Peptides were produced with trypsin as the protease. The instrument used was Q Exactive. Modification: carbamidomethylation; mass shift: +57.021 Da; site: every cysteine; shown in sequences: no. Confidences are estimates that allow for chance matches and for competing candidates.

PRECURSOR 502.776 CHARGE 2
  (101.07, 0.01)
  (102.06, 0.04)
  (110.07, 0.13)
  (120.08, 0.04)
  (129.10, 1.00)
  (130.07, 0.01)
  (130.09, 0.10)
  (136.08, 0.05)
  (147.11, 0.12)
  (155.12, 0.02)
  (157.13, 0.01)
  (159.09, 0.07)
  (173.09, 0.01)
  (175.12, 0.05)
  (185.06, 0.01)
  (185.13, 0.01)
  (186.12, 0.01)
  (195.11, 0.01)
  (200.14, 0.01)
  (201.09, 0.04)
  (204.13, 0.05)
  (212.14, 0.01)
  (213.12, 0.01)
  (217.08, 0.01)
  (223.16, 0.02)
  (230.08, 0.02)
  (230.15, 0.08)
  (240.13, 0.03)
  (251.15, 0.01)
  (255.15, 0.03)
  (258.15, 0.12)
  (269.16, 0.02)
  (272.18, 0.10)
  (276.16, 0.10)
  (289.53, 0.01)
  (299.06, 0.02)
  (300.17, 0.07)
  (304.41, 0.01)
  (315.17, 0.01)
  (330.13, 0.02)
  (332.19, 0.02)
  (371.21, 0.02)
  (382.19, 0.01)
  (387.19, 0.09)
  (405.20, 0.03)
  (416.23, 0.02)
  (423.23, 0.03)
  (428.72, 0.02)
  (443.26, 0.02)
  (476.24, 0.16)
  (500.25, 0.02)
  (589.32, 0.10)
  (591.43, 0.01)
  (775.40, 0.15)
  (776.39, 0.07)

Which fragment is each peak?
147.11 (y1 +K), 276.16 (y2 +E), 405.20 (y3 +E), 476.24 (y4 +A), 589.32 (y5 +L), 775.40 (y6 +W), 230.15 (b2 +TK), 416.23 (b3 +W), 129.10 (y1-18), 130.09 (y1-17), 258.15 (y2-18), 387.19 (y3-18), 212.14 (b2-18), 213.12 (b2-17), 371.21 (int WLA), 500.25 (int WLAE), 102.06 (Imm-E), 159.09 (Imm-W)

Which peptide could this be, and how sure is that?
- TKWLAEEK: near certain, 99%